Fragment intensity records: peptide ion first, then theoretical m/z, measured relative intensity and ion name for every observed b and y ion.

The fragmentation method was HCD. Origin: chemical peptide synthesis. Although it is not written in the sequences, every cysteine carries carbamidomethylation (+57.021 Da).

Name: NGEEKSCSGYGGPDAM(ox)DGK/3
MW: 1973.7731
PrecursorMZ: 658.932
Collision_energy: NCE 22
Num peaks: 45
147.113 1 y1
172.072 12 b2
204.134 8 y2
301.114 16 b3
319.161 6 y3
375.160 63 y7 2+
403.161 2 b7 2+
403.671 38 y8 2+
430.157 6 b4
432.182 40 y9 2+
446.677 3 b8 2+
466.197 9 y4
475.188 9 b9 2+
513.714 17 y10 2+
537.234 10 y5
542.224 7 y11 2+
556.719 16 b10 2+
558.252 2 b5
585.230 19 b11 2+
585.740 13 y12 2+
613.741 15 b12 2+
645.284 2 b6
652.261 7 y6
665.756 2 y13 2+
709.272 3 y14 2+
719.781 2 b14 2+
749.313 55 y7
755.299 2 b15 2+
773.319 6 y15 2+
805.315 4 b7
806.335 37 y8
828.817 5 b16 2+
837.840 27 y16 2+
863.356 100 y9
886.330 2 b17 2+
892.346 7 b8
902.362 14 y17 2+
930.872 11 y18 2+
949.368 34 b9
1026.420 9 y10
1083.441 6 y11
1112.431 17 b10
1169.453 8 b11
1170.473 7 y12
1226.474 11 b12

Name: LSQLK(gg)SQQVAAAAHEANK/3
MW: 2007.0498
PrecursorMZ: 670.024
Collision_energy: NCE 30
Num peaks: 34
147.113 10 y1
201.123 17 b2
261.156 9 y2
299.651 5 y5 2+
329.182 30 b3
332.193 9 y3
335.169 2 y6 2+
370.688 8 y7 2+
406.206 10 y8 2+
441.725 20 y9 2+
450.251 4 b7 2+
461.235 14 y4
491.259 7 y10 2+
514.280 13 b8 2+
555.289 9 y11 2+
563.814 6 b9 2+
598.294 33 y5
662.834 26 y13 2+
669.331 34 y6
684.404 18 b5
740.369 41 y7
771.436 5 b6
783.903 43 y14 2+
811.406 63 y8
840.445 29 y15 2+
882.443 100 y9
899.495 5 b7
904.474 6 y16 2+
947.990 10 y17 2+
981.511 28 y10
1027.553 8 b8
1109.570 9 y11
1237.628 2 y12
1324.660 5 y13

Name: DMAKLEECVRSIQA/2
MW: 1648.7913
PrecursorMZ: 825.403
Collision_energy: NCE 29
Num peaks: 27
218.114 15 y2
247.075 36 b2
318.112 26 b3
446.207 14 b4
546.261 5 y9 2+
559.291 46 b5
574.331 27 y5
616.792 5 b10 2+
660.308 16 b11 2+
666.851 69 y11 2+
673.399 13 y6
688.333 21 b6
702.369 35 y12 2+
716.850 31 b12 2+
767.889 29 y13 2+
780.879 42 b13 2+
817.376 22 b7
833.430 31 y7
962.472 45 y8
977.407 3 b8
1076.475 6 b9
1091.515 100 y9
1204.599 89 y10
1232.576 5 b10
1332.694 8 y11
1403.731 5 y12
1432.692 4 b12

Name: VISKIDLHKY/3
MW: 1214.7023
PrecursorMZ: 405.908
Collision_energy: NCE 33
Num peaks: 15
182.081 21 y1
213.160 16 b2
280.663 14 y4 2+
310.176 81 y2
338.177 4 y5 2+
394.719 3 y6 2+
447.235 61 y3
458.766 38 y7 2+
502.282 92 y8 2+
558.824 24 y9 2+
560.319 42 y4
675.346 66 y5
788.430 100 y6
916.525 17 y7
1003.557 26 y8

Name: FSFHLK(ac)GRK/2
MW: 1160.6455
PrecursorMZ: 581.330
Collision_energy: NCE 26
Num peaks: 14
147.113 38 y1
235.108 14 b2
360.235 27 y3
390.746 86 y6 2+
464.280 100 y7 2+
507.796 58 y8 2+
508.277 47 b8 2+
519.235 39 b4
530.341 55 y4
632.319 21 b5
643.425 66 y5
780.484 39 y6
802.425 18 b6
927.552 16 y7

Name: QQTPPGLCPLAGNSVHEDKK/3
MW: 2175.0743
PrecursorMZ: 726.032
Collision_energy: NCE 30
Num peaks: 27
147.113 6 y1
257.124 17 b2
275.208 18 y2
358.172 13 b3
390.235 6 y3
507.254 3 y9 2+
519.277 4 y4
542.773 5 y10 2+
609.299 2 b6
647.841 25 y12 2+
656.336 10 y5
722.383 5 b7
727.856 14 y13 2+
755.405 2 y6
812.909 7 y15 2+
842.437 4 y7
861.436 39 y16 2+
882.414 4 b8
909.962 100 y17 2+
956.480 3 y8
960.486 21 y18 2+
1013.501 17 y9
1084.538 17 y10
1163.588 2 b11
1197.622 2 y11
1294.675 19 y12
1454.706 1 y13

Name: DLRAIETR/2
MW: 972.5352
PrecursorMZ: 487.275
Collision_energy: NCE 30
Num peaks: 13
175.119 7 y1
229.118 2 b2
276.167 38 y2
373.219 3 y6 2+
385.219 2 b3
405.209 2 y3
429.761 100 y7 2+
456.257 2 b4
518.293 3 y4
569.341 3 b5
589.330 9 y5
698.383 24 b6
799.431 2 b7

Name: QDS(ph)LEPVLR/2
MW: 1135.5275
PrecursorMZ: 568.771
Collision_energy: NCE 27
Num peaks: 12
175.119 10 y1
242.666 2 y4 2+
244.093 6 b2
288.203 7 y2
387.271 2 y3
411.091 3 b3
484.324 100 y4
613.367 30 y5
653.218 2 b5
726.451 7 y6
893.449 5 y7
1008.476 2 y8

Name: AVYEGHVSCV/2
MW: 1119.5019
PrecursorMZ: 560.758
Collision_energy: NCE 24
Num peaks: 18
118.086 8 y1
171.113 48 b2
278.117 13 y2
334.176 7 b3
365.149 4 y3
463.219 5 b4
464.217 2 y4
475.705 62 y8 2+
525.240 5 y9 2+
601.276 2 y5
657.299 3 b6
658.298 18 y6
756.367 5 b7
787.340 21 y7
843.400 11 b8
950.404 100 y8
1003.430 9 b9
1049.472 2 y9